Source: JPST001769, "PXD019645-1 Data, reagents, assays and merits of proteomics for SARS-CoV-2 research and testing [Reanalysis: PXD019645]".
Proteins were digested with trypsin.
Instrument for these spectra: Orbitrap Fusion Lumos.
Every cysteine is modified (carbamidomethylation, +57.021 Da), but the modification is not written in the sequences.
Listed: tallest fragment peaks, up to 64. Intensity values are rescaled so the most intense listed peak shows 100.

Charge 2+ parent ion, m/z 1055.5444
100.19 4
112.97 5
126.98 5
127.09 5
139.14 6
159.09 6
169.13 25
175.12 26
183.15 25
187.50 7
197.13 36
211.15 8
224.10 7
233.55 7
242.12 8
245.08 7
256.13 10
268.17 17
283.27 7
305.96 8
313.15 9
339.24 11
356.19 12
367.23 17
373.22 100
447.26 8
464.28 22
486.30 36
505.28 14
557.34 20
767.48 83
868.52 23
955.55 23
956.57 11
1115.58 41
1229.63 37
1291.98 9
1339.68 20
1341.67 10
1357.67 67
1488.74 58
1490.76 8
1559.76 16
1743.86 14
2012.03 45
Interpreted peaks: 175.12 y1; 373.22 y3; 486.30 y4; 557.34 y5; 767.48 y7; 868.52 y8; 955.55 y9; 1115.58 y10; 1229.63 y11; 1357.67 y12; 1488.74 y13; 1559.76 y14; 1743.86 y16; 197.13 b2; 367.23 b4; 464.28 b5; 356.19 y3-NH3; 1339.68 y12-H2O; 169.13 a2; 183.15 internal-PL-CO; 211.15 internal-PL; 256.13 internal-PSA; 268.17 internal-PLG; 313.15 internal-GPSA
Call: VPLGPSAMQNCSTPLALPTR
Certainty: secure
PTMs: only the fixed ones
Elemental formula: C90H152N26O28S2
Calculated mass: 2109.0711 Da
Bond coverage: 15 of 19
Order not fixed by the main ion series: V1-P2, L3-G4, P14-L15, P18-T19